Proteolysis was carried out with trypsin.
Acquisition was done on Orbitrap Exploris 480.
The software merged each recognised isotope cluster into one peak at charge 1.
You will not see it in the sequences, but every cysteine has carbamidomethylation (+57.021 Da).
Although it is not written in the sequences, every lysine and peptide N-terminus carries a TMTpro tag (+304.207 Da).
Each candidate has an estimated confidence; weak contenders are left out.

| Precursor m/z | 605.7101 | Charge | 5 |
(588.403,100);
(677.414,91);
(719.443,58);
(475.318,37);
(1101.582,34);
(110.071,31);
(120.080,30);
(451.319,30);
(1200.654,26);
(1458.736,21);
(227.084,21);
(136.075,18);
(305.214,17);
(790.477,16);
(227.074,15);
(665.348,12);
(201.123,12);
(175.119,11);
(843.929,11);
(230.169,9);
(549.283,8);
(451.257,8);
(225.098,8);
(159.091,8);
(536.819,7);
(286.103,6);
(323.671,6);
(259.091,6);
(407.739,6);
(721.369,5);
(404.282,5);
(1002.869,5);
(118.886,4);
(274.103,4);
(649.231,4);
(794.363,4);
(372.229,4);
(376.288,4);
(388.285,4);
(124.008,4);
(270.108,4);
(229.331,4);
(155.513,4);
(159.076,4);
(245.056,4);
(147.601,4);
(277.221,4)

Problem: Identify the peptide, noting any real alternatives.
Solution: VALMASSEGGMDIEEVAESHPEK
Confidence in the match: near certain, 99%

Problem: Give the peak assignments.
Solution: 110.07 H immonium, 159.08 int AS, 225.10 int SH, 259.09 int EE, 274.10 int SEG, 305.21 intact tag, 376.29 a1, 404.28 b1, 407.74 y4^2+, 451.26 y5^2+, 451.32 y1, 475.32 b2, 588.40 b3, 665.35 y9^2+, 677.41 y3, 719.44 b4, 790.48 b5, 843.93 y12^2+, 1101.58 y7, 1200.65 y8, 1458.74 y10

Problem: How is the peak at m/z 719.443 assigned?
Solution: That peak, m/z 719.443, is b4: the first 4 residues (VALM), charge 1+.